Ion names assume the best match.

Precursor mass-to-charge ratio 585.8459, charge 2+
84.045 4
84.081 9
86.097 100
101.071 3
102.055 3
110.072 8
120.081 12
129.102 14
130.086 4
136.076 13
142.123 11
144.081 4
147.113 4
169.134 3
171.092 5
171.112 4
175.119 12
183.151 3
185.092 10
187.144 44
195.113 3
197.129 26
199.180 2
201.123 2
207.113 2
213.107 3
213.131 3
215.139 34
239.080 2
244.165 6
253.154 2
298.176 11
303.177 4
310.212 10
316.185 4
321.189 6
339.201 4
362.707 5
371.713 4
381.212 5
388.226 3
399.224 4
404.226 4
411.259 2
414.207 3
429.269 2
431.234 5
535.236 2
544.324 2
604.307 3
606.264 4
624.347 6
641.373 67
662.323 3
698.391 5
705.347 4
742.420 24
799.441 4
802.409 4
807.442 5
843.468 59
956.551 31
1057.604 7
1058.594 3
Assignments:
175.119  y1
303.177  y3
431.234  y4
544.324  y5
641.373  y6
321.189  y6^2
742.420  y7
371.713  y7^2
843.468  y8
956.551  y9
1057.604  y10
215.139  b2
429.269  b4
414.207  y4-NH3
624.347  y6-NH3
362.707  y7-H2O^2
197.129  b2-H2O
310.212  b3-H2O
411.259  b4-H2O
187.144  a2
298.176  int. TIT-H2O
316.185  int. TIT
339.201  int. PIQ
84.045  Imm-Q-NH3
86.097  Imm-L/I
101.071  Imm-Q
Candidate sequences: {"ITITTPIQGAR": 0.99}
Elemental formula: C51H91N15O16 | Calculated mass: 1169.6768 Da | Mass error: +0.4 ppm | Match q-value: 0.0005 | Observed mass: 1169.677 Da | Stretches of unproven order: G9-A10

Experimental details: Sample source (organism): Dreissena polymorpha. Cleavage enzyme: trypsin. Data were collected on Q Exactive HF.